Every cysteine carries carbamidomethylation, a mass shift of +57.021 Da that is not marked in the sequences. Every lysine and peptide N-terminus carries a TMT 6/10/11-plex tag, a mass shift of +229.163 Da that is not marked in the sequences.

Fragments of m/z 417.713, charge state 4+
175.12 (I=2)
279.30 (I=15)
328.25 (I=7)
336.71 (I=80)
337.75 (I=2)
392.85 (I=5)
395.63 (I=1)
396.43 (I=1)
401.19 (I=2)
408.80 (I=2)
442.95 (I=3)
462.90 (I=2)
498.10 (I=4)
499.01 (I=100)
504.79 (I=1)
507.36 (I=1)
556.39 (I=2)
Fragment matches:
- y(4) 2+, 279.30
- b(4) 2+, 328.25
- y(5) 2+, 336.71
- b(5) 2+, 392.85
- y(3), 401.19
- y(7) 2+, 442.95
- b(7) 2+, 499.01
Peptide matches:
* RPGDEPDDRPER [0.99]
Modifications: only the fixed ones; Formula: C65[13C]4H111N22[15N]O25; Intensity explained: 92%; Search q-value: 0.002; Source protein: Voltage-dependent P/Q-type calcium channel subunit alpha-1A (Cacna1a, P97445); Precursor neutral mass: 1666.823 Da; Order not fixed by the main ion series: R1-D4, P6-D7, P10-R12

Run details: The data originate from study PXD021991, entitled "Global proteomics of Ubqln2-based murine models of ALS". Species in the dataset: Homo sapiens and Mus musculus. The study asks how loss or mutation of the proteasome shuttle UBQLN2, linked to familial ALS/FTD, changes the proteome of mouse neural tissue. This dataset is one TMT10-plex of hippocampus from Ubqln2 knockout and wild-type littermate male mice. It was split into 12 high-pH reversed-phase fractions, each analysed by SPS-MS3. Recorded for this sample: material: hippocampus; tmt channels: Ubqln2 knockout and wild type littermates mixed; method: TMT10-plex SPS-MS3, Orbitrap Fusion; fraction: 4. Proteolysis: trypsin. Fragmentation technique: CID. Expect fragment mass errors of up to 0.5 m/z.